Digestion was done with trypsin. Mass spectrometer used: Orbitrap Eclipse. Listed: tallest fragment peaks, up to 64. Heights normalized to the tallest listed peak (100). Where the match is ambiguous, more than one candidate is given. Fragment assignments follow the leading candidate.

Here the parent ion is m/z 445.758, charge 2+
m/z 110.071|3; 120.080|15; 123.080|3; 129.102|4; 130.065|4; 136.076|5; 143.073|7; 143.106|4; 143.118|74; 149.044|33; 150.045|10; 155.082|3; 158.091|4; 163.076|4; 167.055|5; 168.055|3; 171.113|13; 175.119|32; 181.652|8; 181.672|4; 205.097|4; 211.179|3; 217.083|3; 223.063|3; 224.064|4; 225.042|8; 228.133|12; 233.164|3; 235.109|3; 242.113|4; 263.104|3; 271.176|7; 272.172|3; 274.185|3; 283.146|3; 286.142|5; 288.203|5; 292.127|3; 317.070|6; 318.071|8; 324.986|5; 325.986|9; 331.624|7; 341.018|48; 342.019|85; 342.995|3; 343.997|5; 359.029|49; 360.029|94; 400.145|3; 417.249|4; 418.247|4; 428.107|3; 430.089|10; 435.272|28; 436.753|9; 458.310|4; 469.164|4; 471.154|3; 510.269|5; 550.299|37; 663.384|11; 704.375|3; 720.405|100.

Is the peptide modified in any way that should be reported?
No modification to report.

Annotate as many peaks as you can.
y6 = 720.41, a2 = 143.12, y4 = 550.30, y1 = 175.12, y3 = 435.27, immonium F = 120.08, b2 = 171.11, b3 = 228.13, y5 = 663.38, precursor-H2O^2+ = 436.75, y2-NH3 = 271.18, GLD internal = 286.14, y2 = 288.20, y1-NH3 = 158.09, y7^2+ = 417.25, y3-NH3 = 418.25, DF internal = 263.10, DF-CO internal = 235.11

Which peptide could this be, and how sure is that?
GLGLDFLR
How sure: very strong

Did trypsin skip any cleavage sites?
Missed cleavages: none.